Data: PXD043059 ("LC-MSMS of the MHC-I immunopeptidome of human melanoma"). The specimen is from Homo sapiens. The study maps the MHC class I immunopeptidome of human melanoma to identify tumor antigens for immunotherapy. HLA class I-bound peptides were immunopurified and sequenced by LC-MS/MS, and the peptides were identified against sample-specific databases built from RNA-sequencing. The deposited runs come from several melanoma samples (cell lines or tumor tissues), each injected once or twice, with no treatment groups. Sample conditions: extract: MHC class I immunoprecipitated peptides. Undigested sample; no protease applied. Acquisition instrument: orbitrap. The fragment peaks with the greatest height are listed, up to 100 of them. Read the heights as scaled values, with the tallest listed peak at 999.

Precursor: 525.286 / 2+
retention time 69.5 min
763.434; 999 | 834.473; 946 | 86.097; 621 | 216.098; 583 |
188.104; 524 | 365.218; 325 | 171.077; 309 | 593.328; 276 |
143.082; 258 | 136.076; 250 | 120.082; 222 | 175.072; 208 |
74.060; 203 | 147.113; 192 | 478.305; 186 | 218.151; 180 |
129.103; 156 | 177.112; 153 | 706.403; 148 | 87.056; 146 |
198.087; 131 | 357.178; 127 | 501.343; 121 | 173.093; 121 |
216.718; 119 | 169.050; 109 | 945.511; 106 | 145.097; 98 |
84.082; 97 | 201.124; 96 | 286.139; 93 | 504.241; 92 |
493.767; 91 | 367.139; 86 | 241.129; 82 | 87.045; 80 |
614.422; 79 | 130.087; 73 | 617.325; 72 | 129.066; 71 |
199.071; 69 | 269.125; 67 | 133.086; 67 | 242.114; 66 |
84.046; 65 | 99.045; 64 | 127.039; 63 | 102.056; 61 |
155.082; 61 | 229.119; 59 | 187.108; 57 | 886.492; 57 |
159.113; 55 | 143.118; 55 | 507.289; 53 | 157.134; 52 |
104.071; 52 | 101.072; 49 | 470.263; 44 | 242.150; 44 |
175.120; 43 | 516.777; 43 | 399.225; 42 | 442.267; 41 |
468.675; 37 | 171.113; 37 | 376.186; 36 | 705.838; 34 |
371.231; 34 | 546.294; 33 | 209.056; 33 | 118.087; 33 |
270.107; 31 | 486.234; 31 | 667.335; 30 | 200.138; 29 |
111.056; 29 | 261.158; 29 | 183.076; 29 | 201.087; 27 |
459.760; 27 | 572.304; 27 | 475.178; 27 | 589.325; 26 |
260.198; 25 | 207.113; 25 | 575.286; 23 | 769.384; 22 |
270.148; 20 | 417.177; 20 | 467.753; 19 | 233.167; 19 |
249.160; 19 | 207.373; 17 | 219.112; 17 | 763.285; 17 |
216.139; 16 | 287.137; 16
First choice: NTAGLDIFAK
Confidence: 99%
Modified residues: none
Monoisotopic mass: 1048.5553 Da
Cleavages seen: 8 of 9
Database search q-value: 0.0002
Precursor neutral mass: 1048.557 Da
Order not shown by the fragments: N1-T2
Annotated peaks: 147.113 y1 +K; 218.151 y2 +A; 365.218 y3 +F; 478.305 y4 +I; 593.328 y5 +D; 706.403 y6 +L; 763.434 y7 +G; 834.473 y8 +A; 216.098 b2 +NT; 287.137 b3 +A; 129.103 y1-H2O; 130.087 y1-NH3; 200.138 y2-H2O; 201.124 y2-NH3; 198.087 b2-H2O; 199.071 b2-NH3; 269.125 b3-H2O; 270.107 b3-NH3; 667.335 b7-H2O; 87.056 a1; 188.104 a2; 516.777 precursor-NH3++; 101.072 internal-AG-CO; 129.066 internal-AG; 143.118 internal-GL-CO; 145.097 internal-TA-CO; 155.082 internal-TA-H2O; 171.113 internal-GL; 173.093 internal-TA; 219.112 internal-FA; 229.119 internal-LD; 233.167 internal-IF-CO; 242.150 internal-AGL; 261.158 internal-IF; 286.139 internal-GLD; 357.178 internal-AGLD; 376.186 internal-DIF; 399.225 internal-GLDI; 74.060 imm(T); 84.082 imm(K-NH3); 86.097 imm(L/I); 120.082 imm(F)